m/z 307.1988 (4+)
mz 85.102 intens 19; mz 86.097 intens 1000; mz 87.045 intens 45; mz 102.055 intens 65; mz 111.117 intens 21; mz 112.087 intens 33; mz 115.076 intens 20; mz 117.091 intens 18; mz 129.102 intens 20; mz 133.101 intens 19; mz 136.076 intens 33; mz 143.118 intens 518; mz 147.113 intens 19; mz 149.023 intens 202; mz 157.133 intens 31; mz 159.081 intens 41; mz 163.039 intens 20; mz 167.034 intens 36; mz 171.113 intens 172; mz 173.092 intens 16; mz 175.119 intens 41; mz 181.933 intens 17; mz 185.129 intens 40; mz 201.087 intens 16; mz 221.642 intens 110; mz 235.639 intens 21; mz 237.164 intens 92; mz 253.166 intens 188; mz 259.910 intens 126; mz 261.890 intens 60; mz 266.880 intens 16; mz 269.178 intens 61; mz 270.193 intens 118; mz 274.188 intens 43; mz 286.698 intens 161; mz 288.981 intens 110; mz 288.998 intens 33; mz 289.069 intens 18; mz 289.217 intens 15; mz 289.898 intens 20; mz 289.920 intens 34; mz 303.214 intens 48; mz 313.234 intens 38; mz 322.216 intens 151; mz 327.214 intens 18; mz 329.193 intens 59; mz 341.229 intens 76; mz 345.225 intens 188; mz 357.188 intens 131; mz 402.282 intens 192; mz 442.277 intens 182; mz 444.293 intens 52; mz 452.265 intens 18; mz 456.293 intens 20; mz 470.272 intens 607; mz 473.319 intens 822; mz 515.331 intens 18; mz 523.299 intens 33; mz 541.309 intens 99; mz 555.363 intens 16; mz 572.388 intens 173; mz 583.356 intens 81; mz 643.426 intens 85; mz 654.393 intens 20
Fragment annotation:
- 147.113: y1
- 303.214: y2
- 402.282: y3
- 473.319: y4
- 237.164: y4++
- 572.388: y5
- 286.698: y5++
- 643.426: y6
- 322.216: y6++
- 270.193: b2
- 341.229: b3
- 470.272: b4
- 235.639: b4++
- 583.356: b5
- 654.393: b6
- 129.102: y1-H2O
- 456.293: y4-NH3
- 555.363: y5-NH3
- 253.166: b2-NH3
- 452.265: b4-H2O
- 313.234: a3
- 442.277: a4
- 143.118: int AV-CO
- 157.133: int IA-CO
- 171.113: int AV
- 173.092: int AE-CO
- 185.129: int IA
- 201.087: int AE
- 327.214: int AVR
- 357.188: int RAE
- 86.097: immonium L/I
- 102.055: immonium E
- 112.087: immonium R-NH3
Peptide call: IRAEIAVAVRK (confidence 99%)
Chemical formula: C54H100N18O14
Calculated monoisotopic mass: 1224.7666 Da
Cleavages seen: 9 of 10
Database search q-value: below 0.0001
From protein: 5-methyltetrahydropteroyltriglutamate--homocysteine methyltransferase (metE, Q0K0V6)
Location: 462-472
Protein's organism: Cupriavidus necator
Precursor neutral mass: 1224.766 Da

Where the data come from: Sample organism: Cupriavidus necator H16. Recorded for this sample: strain: H16 (DSM 428); genome: GCA_000009285.2; material: whole cells; setting: chemostat steady state; medium: minimal medium, ammonium limitation (fructose carbon source); dilution rate: 0.25 per hour. Protease: trypsin. Instrument used: Q Exactive HF. Fragmentation used: HCD.